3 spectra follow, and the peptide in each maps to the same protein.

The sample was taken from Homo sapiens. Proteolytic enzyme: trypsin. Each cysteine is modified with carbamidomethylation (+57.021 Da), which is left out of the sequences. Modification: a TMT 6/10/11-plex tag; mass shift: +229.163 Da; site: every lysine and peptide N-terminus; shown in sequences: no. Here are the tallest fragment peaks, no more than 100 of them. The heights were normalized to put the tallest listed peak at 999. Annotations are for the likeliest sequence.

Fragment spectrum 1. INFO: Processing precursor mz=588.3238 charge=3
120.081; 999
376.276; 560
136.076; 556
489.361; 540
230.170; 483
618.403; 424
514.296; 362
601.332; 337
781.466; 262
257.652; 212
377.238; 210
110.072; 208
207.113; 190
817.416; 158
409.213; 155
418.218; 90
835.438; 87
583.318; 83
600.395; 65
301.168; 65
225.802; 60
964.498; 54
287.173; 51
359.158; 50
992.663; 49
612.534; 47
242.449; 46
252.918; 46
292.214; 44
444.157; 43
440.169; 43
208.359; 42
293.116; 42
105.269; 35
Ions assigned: y1 +K = 376.276 | y2 +L = 489.361 | y3 +E = 618.403 | y4 +Y = 781.466 | b1 +F = 377.238 | b2 +H = 514.296 | b2++ = 257.652 | b3 +S = 601.332 | b3++ = 301.168 | b5 +FS = 835.438 | b5++ = 418.218 | y3-H2O = 600.395 | b3-H2O = 583.318 | b5-H2O = 817.416 | b5-H2O++ = 409.213 | b6-H2O = 964.498 | int YE = 293.116 | immonium H = 110.072 | immonium F = 120.081 | immonium Y = 136.076 | tag ion = 230.170
Leading candidate: FHSFSFYELK
Match confidence: firm

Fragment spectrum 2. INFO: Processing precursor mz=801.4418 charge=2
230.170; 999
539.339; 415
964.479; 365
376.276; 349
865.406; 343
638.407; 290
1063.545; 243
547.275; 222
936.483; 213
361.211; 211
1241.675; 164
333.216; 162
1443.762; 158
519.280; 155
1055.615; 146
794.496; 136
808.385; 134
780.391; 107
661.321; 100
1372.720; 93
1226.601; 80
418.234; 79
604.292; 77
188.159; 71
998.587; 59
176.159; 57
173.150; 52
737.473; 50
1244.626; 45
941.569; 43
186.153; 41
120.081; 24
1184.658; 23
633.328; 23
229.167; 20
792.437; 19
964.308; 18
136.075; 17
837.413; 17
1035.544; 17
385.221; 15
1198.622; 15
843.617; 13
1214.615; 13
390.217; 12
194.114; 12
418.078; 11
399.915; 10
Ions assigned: y1 +K = 376.276 | y2 +Y = 539.339 | y3 +V = 638.407 | y4 +V = 737.473 | y5 +G = 794.496 | y6 +F = 941.569 | y7 +G = 998.587 | y8 +G = 1055.615 | y9 +E = 1184.658 | y10 +G = 1241.675 | b1 +M = 361.211 | b2 +G = 418.234 | b3 +E = 547.275 | b4 +G = 604.292 | b5 +G = 661.321 | b6 +F = 808.385 | b7 +G = 865.406 | b8 +V = 964.479 | b9 +V = 1063.545 | b10 +Y = 1226.601 | a1 = 333.216 | a3 = 519.280 | a6 = 780.391 | a7 = 837.413 | a8 = 936.483 | a9 = 1035.544 | precursor-H2O++ = 792.437 | immonium F = 120.081 | immonium Y = 136.075 | tag ion = 230.170
Leading candidate: MGEGGFGVVYK
Match confidence: firm

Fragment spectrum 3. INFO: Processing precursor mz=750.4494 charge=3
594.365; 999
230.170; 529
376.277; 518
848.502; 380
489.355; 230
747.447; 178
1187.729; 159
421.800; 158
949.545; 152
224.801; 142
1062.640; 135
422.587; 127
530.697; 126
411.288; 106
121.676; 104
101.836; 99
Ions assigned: y1 +K = 376.277 | y2 +L = 489.355 | y4 +EE = 747.447 | y5 +T = 848.502 | y6 +T = 949.545 | y7 +I = 1062.640 | b4++ = 421.800 | b7 +MVD = 1187.729 | b7++ = 594.365 | tag ion = 230.170
Leading candidate: KLAAMVDITTEELK
Match confidence: firm

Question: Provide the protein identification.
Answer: Interleukin-1 receptor-associated kinase 4 (IRAK4, Q9NWZ3).

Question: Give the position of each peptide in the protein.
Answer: FHSFSFYELK (165-174), MGEGGFGVVYK (192-202), KLAAMVDITTEELK (214-227).

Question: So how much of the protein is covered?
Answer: A total of 35 of 460 residues (8%).